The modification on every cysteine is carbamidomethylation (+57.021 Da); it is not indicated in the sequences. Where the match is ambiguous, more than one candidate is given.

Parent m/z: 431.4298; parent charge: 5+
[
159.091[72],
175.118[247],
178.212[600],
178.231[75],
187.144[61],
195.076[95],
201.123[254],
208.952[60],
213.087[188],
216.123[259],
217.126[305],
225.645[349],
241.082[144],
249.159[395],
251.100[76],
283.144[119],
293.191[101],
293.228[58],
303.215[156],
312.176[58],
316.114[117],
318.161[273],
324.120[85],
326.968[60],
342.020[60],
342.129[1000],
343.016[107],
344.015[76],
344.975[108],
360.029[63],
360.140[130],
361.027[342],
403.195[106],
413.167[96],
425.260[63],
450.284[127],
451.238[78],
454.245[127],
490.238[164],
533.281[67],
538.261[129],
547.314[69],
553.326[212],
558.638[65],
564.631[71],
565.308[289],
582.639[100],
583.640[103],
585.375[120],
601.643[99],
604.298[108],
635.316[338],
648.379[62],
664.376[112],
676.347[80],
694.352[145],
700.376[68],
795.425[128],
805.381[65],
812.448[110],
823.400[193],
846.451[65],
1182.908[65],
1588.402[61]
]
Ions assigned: a2 = 249.159 | y3++ = 225.645 | y4 = 565.308 | y1 = 175.118 | y6 = 823.400 | y2 = 303.215 | y5 = 694.352 | y3 = 450.284 | y6-H2O++ = 403.195 | y13+++ = 583.640 | y5-H2O = 676.347 | y6-H2O = 805.381
Shortlist:
* YLQSVRPLMK[+114.0429]EEDFKR, probability 90%
Chemical formula: C95H153N27O28S
Calculated monoisotopic mass: 2152.1099 Da
Mass error: +1.3 ppm
Intensity explained: 23%
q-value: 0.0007
Protein: Carnitine O-palmitoyltransferase 1, liver isoform (CPT1A, P50416)
Residues: 186-201
Neutral mass: 2152.113 Da

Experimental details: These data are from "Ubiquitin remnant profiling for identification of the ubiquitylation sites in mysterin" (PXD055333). In terms of species, the sample is from Homo sapiens. The peptides result from digestion with trypsin. The measurements used Orbitrap Fusion Lumos as the mass spectrometer and HCD for fragmentation.